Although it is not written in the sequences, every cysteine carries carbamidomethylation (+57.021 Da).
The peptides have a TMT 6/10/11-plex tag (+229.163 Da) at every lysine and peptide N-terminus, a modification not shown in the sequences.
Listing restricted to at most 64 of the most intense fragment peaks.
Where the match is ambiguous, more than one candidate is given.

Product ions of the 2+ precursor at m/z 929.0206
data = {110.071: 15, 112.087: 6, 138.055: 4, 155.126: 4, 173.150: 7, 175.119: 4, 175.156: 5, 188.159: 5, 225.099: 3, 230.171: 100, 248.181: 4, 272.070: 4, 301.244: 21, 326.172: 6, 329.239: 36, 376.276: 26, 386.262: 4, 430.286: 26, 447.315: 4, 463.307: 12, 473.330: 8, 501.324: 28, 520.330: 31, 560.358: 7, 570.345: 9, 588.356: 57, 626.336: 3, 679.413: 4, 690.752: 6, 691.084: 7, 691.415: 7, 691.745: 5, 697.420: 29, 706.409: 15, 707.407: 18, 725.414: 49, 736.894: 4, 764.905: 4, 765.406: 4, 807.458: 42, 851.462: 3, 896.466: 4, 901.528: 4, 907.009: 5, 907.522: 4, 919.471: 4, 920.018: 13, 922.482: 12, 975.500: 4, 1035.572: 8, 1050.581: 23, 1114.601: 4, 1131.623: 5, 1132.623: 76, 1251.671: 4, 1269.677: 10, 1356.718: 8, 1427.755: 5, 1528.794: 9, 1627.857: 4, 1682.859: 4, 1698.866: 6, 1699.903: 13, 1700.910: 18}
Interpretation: VTASHPLDTWGSK
Confidence in the match: 99%
Alternatives: none close
Chemical formula: C78[13C]8H135N19[15N]2O24
Monoisotopic mass: 1856.0198 Da
Matched intensity: 82%
Bonds covered: 12 of 12
Precursor neutral mass: 1856.027 Da
Stretches of unproven order: none
Annotated peaks: 376.28 [y1]; 463.31 [y2]; 520.33 [y3]; 706.41 [y4]; 807.46 [y5]; 922.48 [y6]; 1035.57 [y7]; 1132.62 [y8]; 1269.68 [y9]; 1356.72 [y10]; 1427.76 [y11]; 1528.79 [y12]; 764.91 [y12^2]; 329.24 [b1]; 430.29 [b2]; 501.32 [b3]; 588.36 [b4]; 725.41 [b5]; 1050.58 [b8]; 1114.60 [y8-H2O]; 1251.67 [y9-H2O]; 626.34 [y9-H2O^2]; 570.35 [b4-H2O]; 707.41 [b5-H2O]; 301.24 [a1]; 473.33 [a3]; 560.36 [a4]; 697.42 [a5]; 920.02 [prec-H2O^2]; 225.10 [internal SH]; 326.17 [internal PLD]; 110.07 [imm(H)]; 230.17 [cleaved tag]; 765.41 [y12^2 iso1]

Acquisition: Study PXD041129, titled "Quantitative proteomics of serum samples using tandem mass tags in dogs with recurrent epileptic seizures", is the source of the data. Source organism: Canis lupus. Recorded for this sample: material: serum. The digestion used trypsin. Analysis was carried out on Q Exactive.